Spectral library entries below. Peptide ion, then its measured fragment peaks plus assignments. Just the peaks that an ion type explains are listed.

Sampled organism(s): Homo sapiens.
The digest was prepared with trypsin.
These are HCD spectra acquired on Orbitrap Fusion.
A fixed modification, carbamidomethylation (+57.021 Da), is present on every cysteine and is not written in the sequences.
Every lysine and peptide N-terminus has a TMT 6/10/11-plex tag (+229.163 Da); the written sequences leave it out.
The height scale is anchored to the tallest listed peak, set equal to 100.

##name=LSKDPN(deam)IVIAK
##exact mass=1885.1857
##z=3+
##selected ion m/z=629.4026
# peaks
230.170 100.00 = tag ion
315.258 25.43 = a1+
343.254 47.13 = b1+
376.275 36.13 = y1+
447.312 17.47 = y2+
451.788 43.39 = b4++
557.827 28.05 = b6++
560.402 11.10 = y3+
614.370 8.82 = b7++
659.469 4.95 = y4+
663.906 2.79 = b8++
747.448 3.55 = b10-NH3++
772.551 6.67 = y5+
984.637 11.53 = y7+
Assignment confidence: 98%

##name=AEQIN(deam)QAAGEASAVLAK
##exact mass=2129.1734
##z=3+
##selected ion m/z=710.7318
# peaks
200.103 5.36 = int(AAG)
230.170 100.00 = tag ion
258.109 16.38 = int(AGE)
301.207 5.33 = b1+
376.275 82.67 = y1+
430.246 6.85 = b2+
447.312 73.83 = y2+
558.306 43.63 = b3+
560.396 68.75 = y3+
659.465 36.25 = y4+
671.391 40.99 = b4+
730.505 14.95 = y5+
786.419 51.66 = b5+
817.536 18.32 = y6+
886.483 7.07 = a6+
888.577 7.61 = y7+
914.475 45.26 = b6+
985.514 36.52 = b7+
1056.548 28.39 = b8+
1074.635 4.93 = y9+
1113.569 10.94 = b9+
1242.615 6.99 = b10+
Assignment confidence: 99%

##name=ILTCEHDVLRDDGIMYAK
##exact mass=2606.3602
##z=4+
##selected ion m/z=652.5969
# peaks
133.043 3.35 = Imm-C(cam)
136.075 17.95 = Imm-Y
230.170 100.00 = tag ion
315.258 54.21 = a1+
343.253 72.63 = b1+
376.275 47.07 = y1+
447.312 39.19 = y2+
456.337 4.08 = b2+
492.262 2.66 = b6++
549.774 5.72 = b7++
557.388 4.71 = b3+
566.290 3.73 = b12+++
585.297 7.08 = b13+++
599.308 3.28 = b8++
610.375 15.91 = y3+
717.414 7.31 = b4+
741.419 8.26 = y4+
755.422 4.72 = y11++
812.930 6.37 = y12++
818.465 2.74 = a5+
846.457 7.09 = b5+
848.933 5.72 = b12++
877.439 14.33 = b13++
933.979 5.78 = b14++
999.504 2.78 = b15++
Assignment confidence: 99%

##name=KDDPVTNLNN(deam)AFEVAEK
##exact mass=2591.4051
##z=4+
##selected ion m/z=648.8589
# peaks
120.081 100.00 = Imm-F
143.118 3.70 = int(VA-CO)
171.113 3.45 = int(VA)
183.113 5.04 = int(VT-H2O)
191.118 4.78 = int(AF-CO)
200.139 3.70 = int(NL-CO)
201.086 2.00 = int(AE)
201.123 6.14 = int(VT)
216.098 4.47 = int(TN)
219.114 3.03 = int(AF)
228.134 3.80 = int(NL)
230.076 6.40 = int(NN(deam))
230.170 30.22 = tag ion
244.159 2.45 = y2-H2O++
249.123 5.69 = int(FE-CO)
277.118 14.70 = int(FE)
301.115 3.43 = int(NN(deam)A)
343.161 3.12 = int(LNN(deam))
351.730 8.10 = b2++
376.275 49.37 = y1+
409.244 68.16 = b3++
457.204 2.55 = int(NLNN(deam))
457.770 11.69 = b4++
487.309 5.97 = y2-H2O+
505.318 53.17 = y2+
507.305 44.78 = b5++
548.824 13.43 = b6-H2O++
557.828 19.86 = b6++
576.355 79.44 = y3+
587.429 2.73 = b1+
605.845 10.27 = b7-H2O++
614.849 71.19 = b7++
671.392 27.56 = b8++
675.423 31.79 = y4+
702.453 6.18 = b2+
719.904 2.22 = b9-NH3++
728.411 9.78 = b9++
776.926 3.23 = b10-H2O++
777.415 13.34 = b10-NH3++
785.926 63.92 = b10++
804.464 13.90 = y5+
812.938 5.47 = b11-NH3++
817.481 18.86 = b3+
821.447 30.35 = b11++
951.534 4.93 = y6+
959.508 2.57 = b13++
1013.600 6.04 = b5+
1228.693 4.20 = b7+
Assignment confidence: 95%
Not ruled out: KDDPVTNLN(deam)NAFEVAEK: 5%